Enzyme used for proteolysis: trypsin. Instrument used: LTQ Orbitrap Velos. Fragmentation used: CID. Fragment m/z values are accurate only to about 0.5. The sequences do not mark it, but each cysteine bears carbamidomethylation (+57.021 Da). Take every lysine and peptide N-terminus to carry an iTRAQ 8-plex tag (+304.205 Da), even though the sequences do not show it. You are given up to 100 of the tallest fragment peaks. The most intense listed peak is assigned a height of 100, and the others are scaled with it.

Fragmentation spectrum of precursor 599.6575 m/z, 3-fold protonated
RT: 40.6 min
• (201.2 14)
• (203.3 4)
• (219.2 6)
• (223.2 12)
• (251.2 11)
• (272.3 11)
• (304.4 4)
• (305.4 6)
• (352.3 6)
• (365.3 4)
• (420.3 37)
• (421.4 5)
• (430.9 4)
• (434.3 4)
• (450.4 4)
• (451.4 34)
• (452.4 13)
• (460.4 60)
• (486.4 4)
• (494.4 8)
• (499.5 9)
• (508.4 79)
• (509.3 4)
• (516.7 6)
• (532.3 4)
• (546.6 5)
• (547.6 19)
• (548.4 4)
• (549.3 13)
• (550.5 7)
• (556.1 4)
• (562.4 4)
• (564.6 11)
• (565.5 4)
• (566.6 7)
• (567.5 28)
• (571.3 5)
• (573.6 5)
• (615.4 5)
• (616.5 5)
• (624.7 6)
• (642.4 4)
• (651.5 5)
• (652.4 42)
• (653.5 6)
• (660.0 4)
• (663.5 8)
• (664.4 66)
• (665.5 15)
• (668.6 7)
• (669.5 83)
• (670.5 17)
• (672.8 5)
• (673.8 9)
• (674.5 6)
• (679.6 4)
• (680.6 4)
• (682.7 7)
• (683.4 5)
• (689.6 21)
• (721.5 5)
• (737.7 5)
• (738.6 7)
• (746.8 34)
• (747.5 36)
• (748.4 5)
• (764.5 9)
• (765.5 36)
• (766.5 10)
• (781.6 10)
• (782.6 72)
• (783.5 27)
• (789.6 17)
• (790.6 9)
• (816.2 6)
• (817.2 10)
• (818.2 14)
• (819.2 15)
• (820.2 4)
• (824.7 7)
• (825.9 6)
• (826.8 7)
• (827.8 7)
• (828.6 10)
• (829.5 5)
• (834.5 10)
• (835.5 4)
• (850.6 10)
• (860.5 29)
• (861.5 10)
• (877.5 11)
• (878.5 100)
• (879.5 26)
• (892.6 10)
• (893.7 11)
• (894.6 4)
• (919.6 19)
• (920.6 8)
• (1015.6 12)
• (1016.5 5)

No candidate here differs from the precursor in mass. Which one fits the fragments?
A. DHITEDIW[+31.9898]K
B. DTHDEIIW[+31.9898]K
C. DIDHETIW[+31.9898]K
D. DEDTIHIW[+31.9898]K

Choice D (DEDTIHIW[+31.9898]K). Matched ions (b and y): 11 for A, 9 for B, 9 for C and 18 for D.

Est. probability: 0.90
Marked peaks:
- 420.3: b1
- 421.4: b1 M+1
- 451.4: y1
- 452.4: y1 M+1
- 460.4: y4 2+
- 499.5: b6-H2O 2+
- 508.4: b6 2+
- 549.3: b2
- 567.5: y6 2+
- 651.5: y2-H2O
- 652.4: y2-NH3
- 653.5: y2-NH3 M+1
- 664.4: b3
- 665.5: b3 M+1
- 669.5: y2
- 670.5: y2 M+1
- 673.8: b8 2+
- 689.6: y8 2+
- 764.5: y3-H2O
- 765.5: b4
- 766.5: b4 M+1
- 782.6: y3
- 783.5: y3 M+1
- 860.5: b5-H2O
- 861.5: b5-H2O M+1
- 878.5: b5
- 879.5: b5 M+1
- 919.6: y4
- 920.6: y4 M+1
- 1015.6: b6
- 1016.5: b6 M+1